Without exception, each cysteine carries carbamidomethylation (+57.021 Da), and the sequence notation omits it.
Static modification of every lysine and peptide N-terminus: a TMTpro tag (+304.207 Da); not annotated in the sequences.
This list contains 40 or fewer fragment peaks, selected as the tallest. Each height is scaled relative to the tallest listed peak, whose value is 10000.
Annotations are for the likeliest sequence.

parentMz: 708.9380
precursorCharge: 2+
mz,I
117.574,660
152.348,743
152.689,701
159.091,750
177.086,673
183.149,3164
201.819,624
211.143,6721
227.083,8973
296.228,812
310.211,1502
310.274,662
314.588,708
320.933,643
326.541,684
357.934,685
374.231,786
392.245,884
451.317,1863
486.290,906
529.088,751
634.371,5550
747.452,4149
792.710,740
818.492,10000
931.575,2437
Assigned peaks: y_2 = 177.086 | y_5 = 486.290 | b_1 = 392.245 | b_3 = 634.371 | b_4 = 747.452 | b_5 = 818.492 | b_6 = 931.575 | IP-CO internal = 183.149 | IP internal = 211.143 | PLV internal = 310.211
Best match: SIELAIPLVSA [confident, 99%]
Mods: only the fixed ones
Mass error: +3.8 ppm
Matched intensity: 63%
Neutral mass: 1415.861 Da
Residues the ladder does not order: I2-E3, P7-V9, S10-A11

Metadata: The proteins underwent trypsin digestion. Mass spectrometer used: Orbitrap Exploris 480. These are deconvoluted peaks, so an ion of higher charge, the precursor included, can appear at its 1+ m/z.